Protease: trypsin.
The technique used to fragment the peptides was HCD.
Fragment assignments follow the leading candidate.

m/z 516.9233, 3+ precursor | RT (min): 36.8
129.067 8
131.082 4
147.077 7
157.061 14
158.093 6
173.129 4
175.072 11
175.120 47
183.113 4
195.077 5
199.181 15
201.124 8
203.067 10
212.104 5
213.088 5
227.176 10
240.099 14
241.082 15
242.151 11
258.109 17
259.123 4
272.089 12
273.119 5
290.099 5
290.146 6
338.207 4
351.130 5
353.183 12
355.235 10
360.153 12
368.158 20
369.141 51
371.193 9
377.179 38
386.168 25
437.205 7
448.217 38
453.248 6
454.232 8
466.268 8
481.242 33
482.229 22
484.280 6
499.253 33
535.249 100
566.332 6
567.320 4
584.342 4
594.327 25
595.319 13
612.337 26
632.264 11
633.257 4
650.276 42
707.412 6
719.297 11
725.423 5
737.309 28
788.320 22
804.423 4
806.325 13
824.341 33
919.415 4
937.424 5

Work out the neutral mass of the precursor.
Neutral mass = 3 × (m/z − 1.00728) = 1547.748 Da.

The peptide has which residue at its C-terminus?
Arginine (R).

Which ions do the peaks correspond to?
175.120 y1
290.146 y2
377.179 y3
448.217 y4
535.249 y5
650.276 y6
737.309 y7
824.341 y8
937.424 y9
258.109 b2
386.168 b3
499.253 b4
612.337 b5
725.423 b6
158.093 y1-17
273.119 y2-17
360.153 y3-17
259.123 y5-18^2
632.264 y6-18
719.297 y7-18
806.325 y8-18
919.415 y9-18
240.099 b2-18
241.082 b2-17
368.158 b3-18
369.141 b3-17
481.242 b4-18
482.229 b4-17
594.327 b5-18
707.412 b6-18
584.342 a5
147.077 SS-28 internal
157.061 SS-18 internal
173.129 LS-28 internal
175.072 SS internal
183.113 LS-18 internal
199.181 LL-28 internal
201.124 LS internal
203.067 SD internal
227.176 LL internal
242.151 QL internal
272.089 SSD-18 internal
290.099 SSD internal
353.183 EQL-18 internal
355.235 QLL internal
371.193 EQL internal
484.280 EQLL internal

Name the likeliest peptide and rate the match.
QEQLLLSSDSASDR - almost certain

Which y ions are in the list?
y1, y2, y3, y4, y5, y6, y7, y8 and y9.